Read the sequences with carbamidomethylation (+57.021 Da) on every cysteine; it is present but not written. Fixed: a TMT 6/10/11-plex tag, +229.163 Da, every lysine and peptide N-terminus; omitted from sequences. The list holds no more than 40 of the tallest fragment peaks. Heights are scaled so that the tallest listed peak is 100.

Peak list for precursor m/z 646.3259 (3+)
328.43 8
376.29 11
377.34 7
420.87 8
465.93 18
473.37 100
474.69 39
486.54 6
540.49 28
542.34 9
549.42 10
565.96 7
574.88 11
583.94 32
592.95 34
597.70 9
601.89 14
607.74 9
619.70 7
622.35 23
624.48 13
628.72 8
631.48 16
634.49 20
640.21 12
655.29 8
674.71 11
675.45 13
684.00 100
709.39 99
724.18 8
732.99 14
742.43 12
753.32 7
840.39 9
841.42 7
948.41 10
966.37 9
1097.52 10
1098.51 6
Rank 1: SSTLSSSSMSLS(ph)PK, 0.90
PTMs: phosphorylation on S12 | Molecular formula: C72[13C]8H140N17[15N]2O31PS | Calculated monoisotopic mass: 1935.9630 Da | Error: -3.7 ppm | Matched intensity: 64% | Taxon: Homo sapiens | Neutral mass: 1935.956 Da
Peak assignments:
- 328.43: y4-H3PO4^2
- 376.29: y1
- 420.87: y5^2
- 473.37: y2
- 474.69: b8-H2O^2
- 486.54: y6^2
- 540.49: b9-H2O^2
- 542.34: y3-H3PO4
- 549.42: b9^2
- 583.94: b10-H2O^2
- 592.95: b10^2
- 607.74: y9-H2O^2
- 622.35: y3-H2O
- 655.29: y4-H3PO4
- 684.00: b12-H3PO4^2
- 732.99: b12^2
- 742.43: y5-H3PO4
- 753.32: y4
- 840.39: y5
- 948.41: b8-H2O
- 966.37: b8
- 1097.52: b9
- 1098.51: b9+i

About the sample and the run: The biological source of the sample is Homo sapiens. Recorded for this sample: strain: HEK293T; material: cells; extract: phosphopeptide enrichment (Fe-NTA); fraction: 6. The digestion used trypsin. Fragmentation was carried out by CID, with Orbitrap Fusion Lumos as the instrument. Fragment masses are of low resolution, good to about 0.5 m/z.